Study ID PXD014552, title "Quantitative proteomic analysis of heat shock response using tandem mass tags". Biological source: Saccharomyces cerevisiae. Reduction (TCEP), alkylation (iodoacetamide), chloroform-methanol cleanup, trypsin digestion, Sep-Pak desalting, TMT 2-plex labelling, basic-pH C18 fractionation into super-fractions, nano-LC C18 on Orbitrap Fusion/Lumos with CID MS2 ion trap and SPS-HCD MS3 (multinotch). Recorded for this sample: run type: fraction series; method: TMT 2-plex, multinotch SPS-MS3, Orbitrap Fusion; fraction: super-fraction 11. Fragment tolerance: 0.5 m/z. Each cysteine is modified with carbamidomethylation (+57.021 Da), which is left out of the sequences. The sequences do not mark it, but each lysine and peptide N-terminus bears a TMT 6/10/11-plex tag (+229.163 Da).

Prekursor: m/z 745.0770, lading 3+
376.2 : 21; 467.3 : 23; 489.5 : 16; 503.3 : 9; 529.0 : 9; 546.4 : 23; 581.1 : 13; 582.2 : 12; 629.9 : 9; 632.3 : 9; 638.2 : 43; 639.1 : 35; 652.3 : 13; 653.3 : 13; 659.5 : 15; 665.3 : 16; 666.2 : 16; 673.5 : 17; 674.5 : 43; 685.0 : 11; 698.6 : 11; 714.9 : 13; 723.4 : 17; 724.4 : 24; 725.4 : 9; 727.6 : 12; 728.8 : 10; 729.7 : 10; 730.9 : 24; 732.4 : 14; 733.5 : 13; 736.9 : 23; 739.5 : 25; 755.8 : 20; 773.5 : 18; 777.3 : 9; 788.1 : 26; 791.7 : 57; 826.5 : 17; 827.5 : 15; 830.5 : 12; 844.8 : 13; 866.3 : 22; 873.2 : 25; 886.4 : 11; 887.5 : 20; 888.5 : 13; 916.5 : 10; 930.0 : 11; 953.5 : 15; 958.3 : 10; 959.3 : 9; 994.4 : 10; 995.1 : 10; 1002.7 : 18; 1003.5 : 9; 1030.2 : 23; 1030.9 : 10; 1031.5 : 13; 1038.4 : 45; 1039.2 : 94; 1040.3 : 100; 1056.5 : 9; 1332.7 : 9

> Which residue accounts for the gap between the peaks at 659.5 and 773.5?
Observed difference: 114.0. Matching residue: asparagine (N). Residue mass: 114.0.

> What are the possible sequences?
GSENCRPFPSVNLGLK - 99%

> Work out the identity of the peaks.
y1	376.2
b6^2+	467.3
y2	489.5
b3	503.3
y8^2+	529.0
y3	546.4
b9^2+	638.2
y4	659.5
y11^2+	728.8
b11^2+	730.9
y5	773.5
b5	777.3
b12^2+	788.1
b13^2+	844.8
y13^2+	866.3
b14^2+	873.2
y8	1056.5